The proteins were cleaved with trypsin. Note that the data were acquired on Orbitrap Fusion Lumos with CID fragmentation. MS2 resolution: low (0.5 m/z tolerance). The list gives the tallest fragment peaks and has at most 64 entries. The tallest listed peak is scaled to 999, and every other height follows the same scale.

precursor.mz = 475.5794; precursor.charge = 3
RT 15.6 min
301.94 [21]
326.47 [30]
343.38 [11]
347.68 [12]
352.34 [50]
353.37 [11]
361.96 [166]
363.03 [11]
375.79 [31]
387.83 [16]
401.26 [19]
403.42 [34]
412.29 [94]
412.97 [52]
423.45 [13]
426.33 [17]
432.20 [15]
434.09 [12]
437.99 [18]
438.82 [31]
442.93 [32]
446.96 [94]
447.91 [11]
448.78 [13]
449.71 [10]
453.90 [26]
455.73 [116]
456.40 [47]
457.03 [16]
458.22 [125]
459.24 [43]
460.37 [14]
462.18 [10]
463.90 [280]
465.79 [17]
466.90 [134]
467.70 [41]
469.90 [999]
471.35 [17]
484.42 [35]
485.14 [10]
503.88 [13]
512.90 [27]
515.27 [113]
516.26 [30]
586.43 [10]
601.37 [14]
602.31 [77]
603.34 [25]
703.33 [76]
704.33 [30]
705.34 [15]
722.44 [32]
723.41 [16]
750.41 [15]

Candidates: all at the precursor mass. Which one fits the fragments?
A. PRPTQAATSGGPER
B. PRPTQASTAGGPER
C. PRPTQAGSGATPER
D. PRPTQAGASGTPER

Answer: A
For the b and y ions, the match counts are 17 for A, 10 for B, 8 for C and 8 for D.

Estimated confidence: 99%
Explained peaks:
458.22 y4+
515.27 y5+ +G
602.31 y6+ +S
703.33 y7+ +T
352.34 y7++
722.44 b7+
361.96 b7++
412.29 b8++ +T
455.73 b9++ +S
484.42 b10++ +G
512.90 b11++ +G
446.96 b9-H2O++
469.90 precursor-H2O+++
459.24 y4+ iso1
516.26 y5+ iso1
603.34 y6+ iso1
704.33 y7+ iso1
723.41 b7+ iso1